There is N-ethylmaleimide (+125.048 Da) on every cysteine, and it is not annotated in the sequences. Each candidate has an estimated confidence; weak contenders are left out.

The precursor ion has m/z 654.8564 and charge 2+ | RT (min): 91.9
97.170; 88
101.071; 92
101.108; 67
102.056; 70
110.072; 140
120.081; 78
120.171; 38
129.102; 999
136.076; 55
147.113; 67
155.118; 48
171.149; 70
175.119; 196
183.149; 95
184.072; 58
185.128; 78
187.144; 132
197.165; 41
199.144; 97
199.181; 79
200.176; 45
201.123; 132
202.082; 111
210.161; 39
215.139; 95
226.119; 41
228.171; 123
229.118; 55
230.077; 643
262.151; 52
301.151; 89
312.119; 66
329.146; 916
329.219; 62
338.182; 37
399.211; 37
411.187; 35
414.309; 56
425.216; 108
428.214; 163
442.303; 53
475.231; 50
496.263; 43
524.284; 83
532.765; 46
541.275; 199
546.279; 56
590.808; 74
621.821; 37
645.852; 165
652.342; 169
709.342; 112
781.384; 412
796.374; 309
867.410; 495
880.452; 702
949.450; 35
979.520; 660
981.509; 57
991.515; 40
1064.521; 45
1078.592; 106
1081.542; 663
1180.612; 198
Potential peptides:
- KVTIASYFHSR (firm)
Theoretical neutral mass: 1307.6986 Da
Precursor mass error: -0.3 ppm
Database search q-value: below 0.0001
Residues whose order the peaks leave open: none
Explained peaks:
175.119	y1
262.151	y2
399.211	y3
546.279	y4
709.342	y5
796.374	y6
867.410	y7
1081.542	y9
541.275	y9^2
1180.612	y10
590.808	y10^2
228.171	b2
329.219	b3
442.303	b4
524.284	b9^2
1064.521	y9-17
532.765	y9-17^2
210.161	b2-18
101.108	a1
200.176	a2
414.309	a4
645.852	prec-18^2
110.072	imm. H
120.081	imm. F
136.076	imm. Y

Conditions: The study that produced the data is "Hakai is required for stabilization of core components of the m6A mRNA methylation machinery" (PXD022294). Source species: Drosophila melanogaster. Conditions of this sample: strain: S2R+; material: cells; genotype: control knockdown (lacZ dsRNA). Enzymatic digestion was performed using trypsin. Spectra were recorded on Q Exactive Plus using HCD fragmentation.